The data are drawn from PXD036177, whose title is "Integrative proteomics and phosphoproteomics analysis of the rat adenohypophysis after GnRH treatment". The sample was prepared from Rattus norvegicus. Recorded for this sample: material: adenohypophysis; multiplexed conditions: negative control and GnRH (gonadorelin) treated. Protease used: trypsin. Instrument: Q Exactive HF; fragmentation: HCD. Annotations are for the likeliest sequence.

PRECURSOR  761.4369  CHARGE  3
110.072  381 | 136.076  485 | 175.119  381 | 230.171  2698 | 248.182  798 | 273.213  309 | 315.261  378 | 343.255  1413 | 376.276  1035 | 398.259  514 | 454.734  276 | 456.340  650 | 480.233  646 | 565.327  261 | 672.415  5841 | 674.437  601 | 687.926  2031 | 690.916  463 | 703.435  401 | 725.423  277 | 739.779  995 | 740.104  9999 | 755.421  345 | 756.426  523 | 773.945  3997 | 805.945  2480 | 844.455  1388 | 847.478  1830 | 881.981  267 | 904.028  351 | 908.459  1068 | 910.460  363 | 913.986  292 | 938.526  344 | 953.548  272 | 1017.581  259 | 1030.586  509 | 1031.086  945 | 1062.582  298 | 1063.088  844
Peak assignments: 376.28 = y1 +K(tmt) | 908.46 = y5 | 454.73 = y5++ | 805.95 = y9++ | 913.99 = y11++ +TD | 343.26 = b1 +(tmt)-L | 456.34 = b2 +I | 672.42 = b4 +TD | 1017.58 = b7 +PTF | 687.93 = b8++ +K(tmt) | 844.46 = y5-CH4SO | 773.95 = y9-CH4SO++ | 881.98 = y11-CH4SO++ | 315.26 = a1 | 740.10 = prec-CH4SO+++ | 703.44 = internal PTFK(tmt) | 230.17 = whole tag
Proposed sequence: (tmt)-LITDPTFK(tmt)PC(cam)QM(ox)K(tmt) (99%)
Mods: a TMT 6/10/11-plex tag on the N-terminus, a TMT 6/10/11-plex tag on K8, carbamidomethylation on C10, oxidation on M12 and a TMT 6/10/11-plex tag on K13
Bonds covered: 6 of 12
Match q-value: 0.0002
Protein match: Presequence protease, mitochondrial (Pitrm1, A0A0G2K6D5)